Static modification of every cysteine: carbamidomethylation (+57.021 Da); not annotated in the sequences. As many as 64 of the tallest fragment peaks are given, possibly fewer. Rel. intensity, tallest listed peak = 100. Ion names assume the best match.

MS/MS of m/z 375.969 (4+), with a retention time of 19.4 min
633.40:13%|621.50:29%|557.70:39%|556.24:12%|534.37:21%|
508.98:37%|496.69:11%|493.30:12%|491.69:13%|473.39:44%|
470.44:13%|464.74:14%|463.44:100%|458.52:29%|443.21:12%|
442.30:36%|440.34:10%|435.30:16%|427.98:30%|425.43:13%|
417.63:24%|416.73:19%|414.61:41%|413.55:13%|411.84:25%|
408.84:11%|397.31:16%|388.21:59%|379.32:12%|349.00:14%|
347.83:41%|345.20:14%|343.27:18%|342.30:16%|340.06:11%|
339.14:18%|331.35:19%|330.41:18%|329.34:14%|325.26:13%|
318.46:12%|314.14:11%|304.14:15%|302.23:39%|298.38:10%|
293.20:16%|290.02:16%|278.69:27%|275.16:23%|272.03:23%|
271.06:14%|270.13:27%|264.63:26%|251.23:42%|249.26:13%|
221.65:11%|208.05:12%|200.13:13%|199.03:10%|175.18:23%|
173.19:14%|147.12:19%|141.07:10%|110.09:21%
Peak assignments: y1 +K (147.12); y3 +HL (397.31); y4 +H (534.37); y5 +V (633.40); y8^2 +IAQ (473.39); y9^2 +A (508.98); y10^2 +P (557.70); y12^3 +HH (463.44); b2 +LH (251.23); b3 +H (388.21); b5 +PA (556.24); b11^2 (621.50); b11^3 (414.61); Imm-H (110.09)
Candidate: LHHPAIAQVHHLK
Conf.: 99%
Molecular formula: C69H109N23O15; Theoretical neutral mass: 1499.8473 Da; Matched intensity: 36%; Cleavages seen: 10 of 12; Protein match: Serine/threonine protein kinase (MXAN_4479, Q1D3X5); Position in protein: 97-109

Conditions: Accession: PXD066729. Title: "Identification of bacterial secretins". Conditions of this sample: organism: Myxococcus xanthus; strain: DK1622; material: cell envelope. Protein cleavage by trypsin. Mass spectrometer: LTQ Orbitrap Elite. Fragmentation method: CID. Fragment m/z values are accurate only to about 0.5.